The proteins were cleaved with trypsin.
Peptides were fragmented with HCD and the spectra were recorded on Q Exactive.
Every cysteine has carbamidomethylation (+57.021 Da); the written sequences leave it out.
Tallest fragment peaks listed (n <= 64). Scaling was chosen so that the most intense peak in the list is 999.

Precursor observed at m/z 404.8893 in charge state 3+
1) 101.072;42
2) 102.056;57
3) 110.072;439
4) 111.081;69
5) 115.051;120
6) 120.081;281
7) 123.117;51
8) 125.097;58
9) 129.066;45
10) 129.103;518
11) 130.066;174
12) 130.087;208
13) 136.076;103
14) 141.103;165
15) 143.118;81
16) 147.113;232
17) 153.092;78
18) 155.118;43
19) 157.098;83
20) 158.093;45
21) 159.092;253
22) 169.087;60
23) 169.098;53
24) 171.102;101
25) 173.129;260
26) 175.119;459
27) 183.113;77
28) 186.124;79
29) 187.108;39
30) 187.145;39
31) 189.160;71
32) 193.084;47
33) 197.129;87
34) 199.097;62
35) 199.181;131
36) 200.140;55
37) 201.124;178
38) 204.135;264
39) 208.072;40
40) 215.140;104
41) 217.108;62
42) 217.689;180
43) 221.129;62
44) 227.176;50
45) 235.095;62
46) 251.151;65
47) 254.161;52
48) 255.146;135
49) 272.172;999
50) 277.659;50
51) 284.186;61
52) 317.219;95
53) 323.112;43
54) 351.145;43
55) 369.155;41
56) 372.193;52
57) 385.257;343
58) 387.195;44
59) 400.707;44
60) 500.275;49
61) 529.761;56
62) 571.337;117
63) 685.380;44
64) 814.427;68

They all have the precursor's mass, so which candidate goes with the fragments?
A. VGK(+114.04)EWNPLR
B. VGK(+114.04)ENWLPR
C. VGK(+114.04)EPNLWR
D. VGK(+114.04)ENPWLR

B
Ion types: b and y; matched: 5 for A, 7 for B, 4 for C and 5 for D.

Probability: 99%
Fragment annotation: 175.119 (y1) | 272.172 (y2) | 385.257 (y3) | 571.337 (y4) | 685.380 (y5) | 814.427 (y6) | 157.098 (b2) | 158.093 (y1-NH3) | 254.161 (y2-H2O) | 255.146 (y2-NH3) | 277.659 (y4-NH3^2+) | 129.103 (a2) | 102.056 (imm(E)) | 159.092 (imm(W))